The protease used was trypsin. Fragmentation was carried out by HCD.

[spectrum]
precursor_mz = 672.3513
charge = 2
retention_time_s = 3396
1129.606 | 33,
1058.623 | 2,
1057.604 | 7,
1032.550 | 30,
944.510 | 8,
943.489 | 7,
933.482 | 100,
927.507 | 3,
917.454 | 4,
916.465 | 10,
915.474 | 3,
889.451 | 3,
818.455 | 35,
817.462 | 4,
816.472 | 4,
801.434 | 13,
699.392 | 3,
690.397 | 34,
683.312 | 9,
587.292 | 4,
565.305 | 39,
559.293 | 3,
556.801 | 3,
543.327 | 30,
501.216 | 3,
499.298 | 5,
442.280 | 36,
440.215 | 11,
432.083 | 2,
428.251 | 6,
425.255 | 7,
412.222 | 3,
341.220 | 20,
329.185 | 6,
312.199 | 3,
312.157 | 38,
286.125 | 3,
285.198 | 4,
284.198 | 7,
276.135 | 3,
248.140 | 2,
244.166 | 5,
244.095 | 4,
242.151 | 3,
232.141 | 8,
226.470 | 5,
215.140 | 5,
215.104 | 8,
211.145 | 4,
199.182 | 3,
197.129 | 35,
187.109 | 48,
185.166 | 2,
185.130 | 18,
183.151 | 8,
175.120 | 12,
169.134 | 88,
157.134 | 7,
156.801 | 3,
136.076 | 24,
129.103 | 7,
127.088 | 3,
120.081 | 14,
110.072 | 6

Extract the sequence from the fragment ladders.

From precursor m/z 672.3513 and charge 2+, the neutral mass comes to 1342.688 Da.

y ladder (C-terminus first), start = water + proton (19.018):
y1 175.120: +156.102 = R
y2 232.141: +57.021 = G
y4 442.280: +210.139 = a gap, perhaps L/I + P
y5 543.327: +101.047 = T
y6 690.397: +147.070 = F
y7 818.455: +128.058 = Q
y8 933.482: +115.027 = D
y9 1032.550: +99.068 = V
y10 1129.606: +97.056 = P
Last y ion to whole peptide (MH+): 214.09 = a gap, perhaps D + V

From a start of one proton (1.007), the b ions read from the N-terminal end:
b2 215.104: +214.097 = a gap, perhaps D + V
b3 312.157: +97.053 = P

Together the steps give [gap 214.097]PVDQFT[gap 210.139]GR, with each open stretch written as its mass.

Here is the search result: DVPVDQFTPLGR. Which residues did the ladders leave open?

DV accounts for the 214.097 gap (calc. 214.095).
PL accounts for the 210.139 gap (calc. 210.137).
The peptide's calculated mass is 1342.688 Da.

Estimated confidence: confident
Peaks accounted for:
120.081	immonium F
169.134	int VP-28
175.120	y(1)
183.151	int PL-28
187.109	a(2)
197.129	int VP
211.145	int PL
215.104	b(2)
232.141	y(2)
244.095	int DQ
248.140	int QF-28
276.135	int QF
312.157	b(3)
425.255	y(4)-17
440.215	int PVDQ
442.280	y(4)
543.327	y(5)
565.305	y(10)(2+)
690.397	y(6)
801.434	y(7)-17
818.455	y(7)
915.474	y(8)-18
916.465	y(8)-17
933.482	y(8)
1032.550	y(9)
1129.606	y(10)